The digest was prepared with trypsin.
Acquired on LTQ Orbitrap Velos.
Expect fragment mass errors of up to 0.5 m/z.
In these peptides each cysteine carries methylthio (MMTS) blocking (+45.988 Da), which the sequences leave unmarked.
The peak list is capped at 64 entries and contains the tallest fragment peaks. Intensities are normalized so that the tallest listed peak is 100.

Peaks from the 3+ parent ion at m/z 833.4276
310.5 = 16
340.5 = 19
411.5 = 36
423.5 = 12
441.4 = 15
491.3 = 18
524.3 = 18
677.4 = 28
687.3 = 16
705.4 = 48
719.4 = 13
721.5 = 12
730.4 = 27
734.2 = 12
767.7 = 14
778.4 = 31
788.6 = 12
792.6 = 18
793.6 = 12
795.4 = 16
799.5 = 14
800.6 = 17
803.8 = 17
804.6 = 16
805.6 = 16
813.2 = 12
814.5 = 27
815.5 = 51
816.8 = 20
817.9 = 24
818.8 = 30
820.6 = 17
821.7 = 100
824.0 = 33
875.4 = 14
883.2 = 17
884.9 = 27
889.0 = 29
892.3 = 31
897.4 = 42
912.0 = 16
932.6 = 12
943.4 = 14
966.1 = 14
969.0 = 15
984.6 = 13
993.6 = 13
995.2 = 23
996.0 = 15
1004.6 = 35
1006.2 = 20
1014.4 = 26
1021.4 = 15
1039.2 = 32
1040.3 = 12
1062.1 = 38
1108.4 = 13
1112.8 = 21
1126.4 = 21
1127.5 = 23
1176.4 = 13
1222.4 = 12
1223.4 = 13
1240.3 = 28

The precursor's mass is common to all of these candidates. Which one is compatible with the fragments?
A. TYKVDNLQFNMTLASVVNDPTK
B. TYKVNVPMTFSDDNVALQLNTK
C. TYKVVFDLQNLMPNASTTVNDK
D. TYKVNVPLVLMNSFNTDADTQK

Choice D (TYKVNVPLVLMNSFNTDADTQK). Series b and y, matched ions: 7 for A, 5 for B, 4 for C and 20 for D.

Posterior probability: 0.99
Fragment assignments: y4 491.3, b6-H2O or b12(2+) 687.3, b6 705.4, b13-H2O(2+) 721.5, b13(2+) 730.4, y7 778.4, y14(2+) 792.6, b14(2+) 803.8, y8-NH3 875.4, y8 892.3, y16(2+) 897.4, b17(2+) 969.0, b18(2+) 1004.6, b9 1014.4, y9-H2O 1021.4, y9 1039.2, y9 M+1 1040.3, b19(2+) 1062.1, y10-H2O or y20-H2O(2+) 1108.4, b20(2+) 1112.8, y10 1126.4, b10 1127.5, b21(2+) 1176.4, y11 1240.3